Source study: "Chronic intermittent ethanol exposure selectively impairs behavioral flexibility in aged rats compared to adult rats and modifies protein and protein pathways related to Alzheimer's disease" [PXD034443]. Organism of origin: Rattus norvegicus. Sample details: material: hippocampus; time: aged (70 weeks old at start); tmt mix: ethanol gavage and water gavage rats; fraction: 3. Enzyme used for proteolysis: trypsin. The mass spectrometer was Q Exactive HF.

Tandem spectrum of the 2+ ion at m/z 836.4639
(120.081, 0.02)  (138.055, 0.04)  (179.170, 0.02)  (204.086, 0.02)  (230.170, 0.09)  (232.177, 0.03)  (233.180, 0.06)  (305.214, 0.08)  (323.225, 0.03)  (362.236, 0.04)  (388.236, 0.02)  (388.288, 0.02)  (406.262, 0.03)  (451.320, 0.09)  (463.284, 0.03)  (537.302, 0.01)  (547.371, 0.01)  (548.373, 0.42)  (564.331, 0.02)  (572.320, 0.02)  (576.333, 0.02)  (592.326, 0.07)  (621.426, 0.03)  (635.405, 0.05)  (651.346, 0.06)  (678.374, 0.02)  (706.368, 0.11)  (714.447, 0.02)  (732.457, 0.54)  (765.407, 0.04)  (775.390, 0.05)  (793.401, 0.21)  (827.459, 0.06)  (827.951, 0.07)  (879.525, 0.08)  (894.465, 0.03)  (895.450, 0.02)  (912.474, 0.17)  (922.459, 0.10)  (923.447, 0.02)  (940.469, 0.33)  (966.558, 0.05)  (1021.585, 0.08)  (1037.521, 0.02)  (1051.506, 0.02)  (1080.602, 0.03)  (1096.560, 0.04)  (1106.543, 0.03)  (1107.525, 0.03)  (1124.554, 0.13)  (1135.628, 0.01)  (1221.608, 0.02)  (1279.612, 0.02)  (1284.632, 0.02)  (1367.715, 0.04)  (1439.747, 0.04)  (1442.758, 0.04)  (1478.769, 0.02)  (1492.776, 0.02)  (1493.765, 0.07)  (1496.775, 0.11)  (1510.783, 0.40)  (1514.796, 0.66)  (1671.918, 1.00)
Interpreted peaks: y1 at 451.320, y2 at 548.373, y3 at 635.405, y4 at 732.457, y5 at 879.525, y6 at 966.558, y7 at 1080.602, b1 at 362.236, b2 at 463.284, b3 at 592.326, b4 at 706.368, b5 at 793.401, b6 at 940.469, b7 at 1037.521, b8 at 1124.554, b9 at 1221.608, y4-H2O at 714.447, b5-H2O at 775.390, b6-H2O at 922.459, b6-NH3 at 923.447, b8-H2O at 1106.543, b8-NH3 at 1107.525, a3 at 564.331, a4 at 678.374, a5 at 765.407, a6 at 912.474, a8 at 1096.560, parent-H2O²⁺ at 827.459, parent-NH3²⁺ at 827.951, parent at 1671.918, imm(F) at 120.081, cleaved tag at 305.214
Best match: (+304.21)-GTENSFPSPK(+304.21)
Assignment confidence: near certain
PTMs: a TMTpro tag on the N-terminus and a TMTpro tag on K10
Molecular formula: C62[13C]14H120N14[15N]4O23
Monoisotopic mass: 1670.9125 Da
Explained intensity: 66%
Protein match: Nuclear distribution protein nudE-like 1 (Ndel1, Q78PB6)
Residues: 224-233